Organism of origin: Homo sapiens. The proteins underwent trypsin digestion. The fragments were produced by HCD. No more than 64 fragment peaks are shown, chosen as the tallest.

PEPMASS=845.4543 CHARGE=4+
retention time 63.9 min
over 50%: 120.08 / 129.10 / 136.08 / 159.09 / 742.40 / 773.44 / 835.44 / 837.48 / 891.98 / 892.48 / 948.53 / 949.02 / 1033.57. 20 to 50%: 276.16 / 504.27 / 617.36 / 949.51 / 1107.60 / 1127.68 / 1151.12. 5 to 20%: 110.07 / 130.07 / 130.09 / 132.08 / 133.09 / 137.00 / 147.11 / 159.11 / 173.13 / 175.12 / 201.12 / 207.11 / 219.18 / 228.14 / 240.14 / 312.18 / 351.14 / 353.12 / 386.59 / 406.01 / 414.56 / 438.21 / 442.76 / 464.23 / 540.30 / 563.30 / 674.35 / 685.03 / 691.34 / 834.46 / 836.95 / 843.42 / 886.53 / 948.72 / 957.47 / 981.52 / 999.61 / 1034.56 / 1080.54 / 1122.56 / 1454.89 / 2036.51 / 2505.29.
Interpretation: KFSTKSDVWSFGILLWEIYSFGRVPYPR
Match probability: 90%
Modified residues: none
Theoretical neutral mass: 3377.7601 Da
Precursor error: +8.3 ppm
Share of listed intensity explained: 43%
Backbone bonds with an ion: 7 of 27
Measured neutral mass: 3377.788 Da
Stretches of unproven order: K1-F11, G12-L14, E17-I18, S20-P27
Annotation: imm(F) (120.08), imm(Y) (136.08), imm(W) (159.09), y1 (175.12), y10 3+ (414.56), y12 2+ (742.40), y13 2+ (835.44), y14 2+ (891.98), y14 2+ iso1 (892.48), b16 2+ (948.53), y17 2+ (1033.57), b19 2+ (1151.12)